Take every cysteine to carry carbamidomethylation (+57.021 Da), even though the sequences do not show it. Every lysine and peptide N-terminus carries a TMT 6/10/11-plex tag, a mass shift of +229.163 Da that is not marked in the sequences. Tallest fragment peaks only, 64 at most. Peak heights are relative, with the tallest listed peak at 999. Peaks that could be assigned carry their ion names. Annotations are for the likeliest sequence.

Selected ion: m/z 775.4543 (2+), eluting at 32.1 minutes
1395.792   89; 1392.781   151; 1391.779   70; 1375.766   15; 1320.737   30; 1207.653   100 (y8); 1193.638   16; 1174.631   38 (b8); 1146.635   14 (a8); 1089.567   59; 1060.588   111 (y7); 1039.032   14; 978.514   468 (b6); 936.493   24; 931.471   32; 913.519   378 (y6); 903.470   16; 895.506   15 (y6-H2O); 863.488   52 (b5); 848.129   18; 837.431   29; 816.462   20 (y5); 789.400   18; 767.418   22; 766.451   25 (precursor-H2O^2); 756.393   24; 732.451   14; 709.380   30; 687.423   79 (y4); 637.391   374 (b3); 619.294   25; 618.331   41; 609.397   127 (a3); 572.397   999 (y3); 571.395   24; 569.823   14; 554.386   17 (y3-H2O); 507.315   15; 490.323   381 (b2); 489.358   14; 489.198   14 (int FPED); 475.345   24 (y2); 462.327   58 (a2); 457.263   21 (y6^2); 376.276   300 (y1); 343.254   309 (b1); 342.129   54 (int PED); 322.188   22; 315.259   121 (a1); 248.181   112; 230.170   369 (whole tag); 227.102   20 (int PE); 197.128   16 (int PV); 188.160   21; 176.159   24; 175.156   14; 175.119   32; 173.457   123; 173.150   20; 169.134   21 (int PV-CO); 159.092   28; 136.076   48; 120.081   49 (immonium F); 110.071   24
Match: LFFPEDPVK [secure]
Elemental formula: C70[13C]8H118N12[15N]2O18 | Error: -1.1 ppm | Matched intensity: 78% | Backbone bonds with an ion: 8 of 8 | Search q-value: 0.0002 | Protein's organism: Homo sapiens | Measured neutral mass: 1548.894 Da

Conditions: Sample: Homo sapiens. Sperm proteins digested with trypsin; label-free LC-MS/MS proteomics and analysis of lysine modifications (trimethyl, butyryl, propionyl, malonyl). Recorded for this sample: material: sperm from semen; clinical group: normal. The enzyme used for digestion was trypsin. How were the spectra acquired? On Orbitrap Fusion, using HCD.